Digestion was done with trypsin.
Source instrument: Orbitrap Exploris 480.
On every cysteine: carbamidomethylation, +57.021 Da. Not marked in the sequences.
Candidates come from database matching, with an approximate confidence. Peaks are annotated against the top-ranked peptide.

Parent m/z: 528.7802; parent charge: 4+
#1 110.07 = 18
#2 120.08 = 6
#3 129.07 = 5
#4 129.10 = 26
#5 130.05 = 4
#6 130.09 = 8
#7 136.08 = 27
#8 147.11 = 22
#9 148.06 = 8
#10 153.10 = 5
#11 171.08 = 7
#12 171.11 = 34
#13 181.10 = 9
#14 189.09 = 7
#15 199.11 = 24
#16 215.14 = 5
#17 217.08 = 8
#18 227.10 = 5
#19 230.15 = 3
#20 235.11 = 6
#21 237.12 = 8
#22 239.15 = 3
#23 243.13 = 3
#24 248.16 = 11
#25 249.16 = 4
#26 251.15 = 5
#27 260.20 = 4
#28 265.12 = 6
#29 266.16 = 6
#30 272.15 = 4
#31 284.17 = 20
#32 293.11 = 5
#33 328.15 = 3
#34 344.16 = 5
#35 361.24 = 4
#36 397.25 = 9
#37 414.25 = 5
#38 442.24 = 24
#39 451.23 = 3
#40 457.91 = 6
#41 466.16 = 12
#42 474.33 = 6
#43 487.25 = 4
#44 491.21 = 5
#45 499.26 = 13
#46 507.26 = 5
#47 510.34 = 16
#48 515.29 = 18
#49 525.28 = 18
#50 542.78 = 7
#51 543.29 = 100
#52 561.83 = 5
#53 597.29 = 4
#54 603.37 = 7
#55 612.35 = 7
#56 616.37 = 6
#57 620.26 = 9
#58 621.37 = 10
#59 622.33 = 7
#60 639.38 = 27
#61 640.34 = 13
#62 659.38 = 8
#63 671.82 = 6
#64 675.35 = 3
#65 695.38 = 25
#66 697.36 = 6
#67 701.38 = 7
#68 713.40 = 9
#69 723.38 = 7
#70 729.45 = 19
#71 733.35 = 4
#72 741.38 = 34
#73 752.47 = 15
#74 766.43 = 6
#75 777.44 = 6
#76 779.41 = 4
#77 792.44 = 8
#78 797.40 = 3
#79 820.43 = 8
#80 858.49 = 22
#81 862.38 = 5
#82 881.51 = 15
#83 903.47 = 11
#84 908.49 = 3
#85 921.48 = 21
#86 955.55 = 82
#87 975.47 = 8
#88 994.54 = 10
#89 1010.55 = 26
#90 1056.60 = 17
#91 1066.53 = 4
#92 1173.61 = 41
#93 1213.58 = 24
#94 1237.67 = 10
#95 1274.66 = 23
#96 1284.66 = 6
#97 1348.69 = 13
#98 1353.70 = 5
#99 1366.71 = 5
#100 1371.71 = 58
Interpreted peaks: y1 +K = 147.11, y2 +H = 284.17, y3 +L = 397.25, y4 +L = 510.34, y5 +E = 639.38, y6 +L = 752.47, y7 +E = 881.51, y8 +E = 1010.55, y9 +Y = 1173.61, y10 +T = 1274.66, y11 +P = 1371.71, y11³⁺ = 457.91, b4 = 442.24, b5 +T = 543.29, b5²⁺ = 272.15, b6 +P = 640.34, y1-H2O = 129.10, y1-NH3 = 130.09, y2-H2O = 266.16, y5-H2O = 621.37, y11-H2O = 1353.70, b2-NH3 = 239.15, b2-NH3²⁺ = 120.08, b5-H2O = 525.28, b6-H2O = 622.33, b7-H2O = 723.38, b8-H2O = 820.43, b9-H2O = 921.48, b10-H2O²⁺ = 542.78, b11-H2O = 1213.58, b12-H2O²⁺ = 671.82, a4 = 414.25, a5 = 515.29, a6 = 612.35, internal TP-CO = 171.11, internal TP-H2O = 181.10, internal TP = 199.11, internal EL-CO = 215.14, internal TY-CO = 237.12, internal EL = 243.13, internal LH = 251.15, internal TY = 265.12, internal YE = 293.11, internal ETP = 328.15, internal PTYE = 491.21, internal PTYEE = 620.26, immonium H = 110.07, immonium Y = 136.08
Suggested sequence: VRGETPTPTYEELELLHK, firm
Modifications: none; Mass error: +0.9 ppm; Bond coverage: 14 of 17; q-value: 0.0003; Stretches of unproven order: V1-E4
Probable co-eluting peptide: TDEDKLDYELLTK, charge 3, m/z 528.27; its peaks: b2 = 217.08, y2 = 248.16, y3 = 361.24, y4 = 474.33, y5 = 603.37, y6 = 766.43, y8 = 994.54, y10 = 1237.67, y11 = 1366.71